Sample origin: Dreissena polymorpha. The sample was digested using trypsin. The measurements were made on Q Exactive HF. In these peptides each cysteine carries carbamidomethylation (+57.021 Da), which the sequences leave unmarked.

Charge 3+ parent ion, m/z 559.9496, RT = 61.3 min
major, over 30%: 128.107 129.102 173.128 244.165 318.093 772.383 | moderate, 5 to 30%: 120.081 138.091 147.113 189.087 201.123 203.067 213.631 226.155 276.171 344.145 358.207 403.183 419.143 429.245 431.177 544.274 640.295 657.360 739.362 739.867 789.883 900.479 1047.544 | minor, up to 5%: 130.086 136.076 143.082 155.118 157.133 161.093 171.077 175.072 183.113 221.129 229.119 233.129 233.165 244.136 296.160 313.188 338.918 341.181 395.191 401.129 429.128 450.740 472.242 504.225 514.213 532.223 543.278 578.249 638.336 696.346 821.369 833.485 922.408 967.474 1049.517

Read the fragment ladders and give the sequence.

Neutral mass 1676.827 Da (precursor m/z 559.9496, 3+).

y ions in order from the C-terminus, measured from water plus a proton (19.018):
y1 147.113: +128.095 = K
y2 244.165: +97.052 = P
y3 358.207: +114.042 = N
y4 429.245: +71.038 = A
y5 544.274: +115.029 = D
y6 657.360: +113.086 = L/I
y7 772.383: +115.023 = D
y8 900.479: +128.096 = K
y9 1047.544: +147.065 = F
MH+ - last y ion: 630.29 = an unresolved gap

The b ions, taken from the N-terminus, build up from a proton (1.007):
b2 201.123: +200.116 = perhaps L/I + S, or T + V (order unknown)
b4 403.183: +202.060 = perhaps A + M, or D + S (order unknown)

From b 403.183, y 1047.544 and the neutral mass: 228.11 = perhaps D + L/I, or E + V (order unknown)

From these steps alone: <200.116><202.060><228.11>FKDLDANPK. L = Leu or Ile.

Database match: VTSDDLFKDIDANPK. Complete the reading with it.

VT weighs 200.116, for the gap of 200.116.
SD weighs 202.059, for the gap of 202.060.
DL weighs 228.111, for the gap of 228.11.
Calculated mass 1676.826 Da; observed 1676.827 Da.

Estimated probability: 99%
Explained peaks: 120.08 = imm. F | 129.10 = y1-H2O | 130.09 = y1-NH3 | 147.11 = y1 | 161.09 = internal TS-CO | 171.08 = internal TS-H2O | 173.13 = a2 | 175.07 = internal SD-CO | 183.11 = b2-H2O | 189.09 = internal TS | 201.12 = b2 | 203.07 = internal SD | 226.16 = y2-H2O | 229.12 = internal DL | 244.17 = y2 | 276.17 = internal FK | 318.09 = internal SDD | 341.18 = y3-NH3 | 344.15 = internal DDL | 358.21 = y3 | 403.18 = b4 | 419.14 = internal TSDD | 429.25 = y4 | 431.18 = internal SDDL | 450.74 = y8 2+ | 472.24 = internal KDID | 544.27 = y5 | 638.34 = y11 2+ | 657.36 = y6 | 739.36 = y13 2+ | 739.87 = y13 2+ isotope | 772.38 = y7 | 789.88 = y14 2+ | 900.48 = y8 | 1047.54 = y9